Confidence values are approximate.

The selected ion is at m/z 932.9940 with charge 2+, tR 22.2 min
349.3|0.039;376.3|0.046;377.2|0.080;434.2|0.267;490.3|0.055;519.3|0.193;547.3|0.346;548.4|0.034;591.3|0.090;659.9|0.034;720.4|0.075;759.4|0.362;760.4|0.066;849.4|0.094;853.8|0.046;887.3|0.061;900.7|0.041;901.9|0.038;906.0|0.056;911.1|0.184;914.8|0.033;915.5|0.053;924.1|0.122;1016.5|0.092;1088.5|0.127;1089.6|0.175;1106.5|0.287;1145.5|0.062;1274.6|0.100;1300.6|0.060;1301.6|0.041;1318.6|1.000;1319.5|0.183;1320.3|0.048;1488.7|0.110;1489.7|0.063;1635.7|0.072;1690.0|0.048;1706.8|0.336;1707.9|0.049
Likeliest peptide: [+229.1629]-FGIPDQEEETNK[+229.1629]
How sure: 99%
Close rivals: -
Modifications: a TMT 6/10/11-plex tag on the N-terminus and a TMT 6/10/11-plex tag on K12
Bonds covered: 10 of 11
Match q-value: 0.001
Organism: Escherichia coli
Precursor neutral mass: 1863.973 Da
Termini: one end was not made by the enzyme
Stretches of unproven order: P4-D5
Identified fragments: {"1318.6": "y9", "759.4": "b5", "547.3": "b3", "1106.5": "y7", "434.2": "b2", "519.3": "a3", "1319.5": "y9 M+1", "1089.6": "y7-NH3", "1088.5": "y7-H2O", "924.1": "p-H2O++", "1488.7": "y11", "1274.6": "b9", "849.4": "y5", "1016.5": "b7", "591.3": "y3", "377.2": "b1", "720.4": "y4", "760.4": "b5 M+1", "1489.7": "b11", "1145.5": "b8", "887.3": "b6", "1300.6": "y9-H2O", "490.3": "y2", "376.3": "y1", "349.3": "a1", "659.9": "y9++", "548.4": "b3 M+1"}

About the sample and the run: Sample origin: Escherichia coli. Conditions of this sample: strain: DH5-alpha; material: cell lysate digest; medium: LB broth. Digestion enzyme: trypsin. The mass spectrometer used was Orbitrap Fusion, with CID as the fragmentation method. Fragment tolerance: 0.5 m/z.